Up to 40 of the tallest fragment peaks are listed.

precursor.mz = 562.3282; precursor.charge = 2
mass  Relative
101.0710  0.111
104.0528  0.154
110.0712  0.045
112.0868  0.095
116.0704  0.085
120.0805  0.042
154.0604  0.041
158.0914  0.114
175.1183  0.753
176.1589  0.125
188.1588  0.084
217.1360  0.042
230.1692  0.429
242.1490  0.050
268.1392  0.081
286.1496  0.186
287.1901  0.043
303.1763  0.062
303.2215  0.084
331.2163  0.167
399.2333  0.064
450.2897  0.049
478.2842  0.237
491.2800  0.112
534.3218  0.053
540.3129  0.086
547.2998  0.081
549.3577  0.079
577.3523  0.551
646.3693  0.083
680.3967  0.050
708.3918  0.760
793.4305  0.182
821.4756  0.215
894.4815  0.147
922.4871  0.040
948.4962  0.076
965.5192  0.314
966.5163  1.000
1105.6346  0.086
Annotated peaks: 101.07 = Imm-Q, 104.05 = Imm-M, 112.09 = Imm-R-NH3, 120.08 = Imm-F, 158.09 = y1-NH3, 175.12 = y1, 230.17 = whole tag, 242.15 = internal IQ, 286.15 = y2-NH3, 303.18 = y2, 303.22 = a1, 331.22 = b1, 399.23 = y3-NH3, 450.29 = a2, 478.28 = b2, 547.30 = y4, 549.36 = a3, 577.35 = b3, 646.37 = y5, 680.40 = a4, 708.39 = b4, 793.43 = y6, 821.48 = b5
Proposed sequence: [TMT6plex]-TFVMIQR
Conf.: confident
Could also be: n/a
Mods: a TMT 6/10/11-plex tag on the N-terminus
Cleavages seen: 6 of 6
Source protein: Endothelin-converting enzyme 1 (NEMVEDRAFT_v1g172129, A7SMH5)
Location: 119-125
Order not fixed by the main ion series: none

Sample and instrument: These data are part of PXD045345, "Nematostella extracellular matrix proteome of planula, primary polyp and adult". Sample: Nematostella vectensis. Protease: trypsin. Mass spectrometer used: Q Exactive.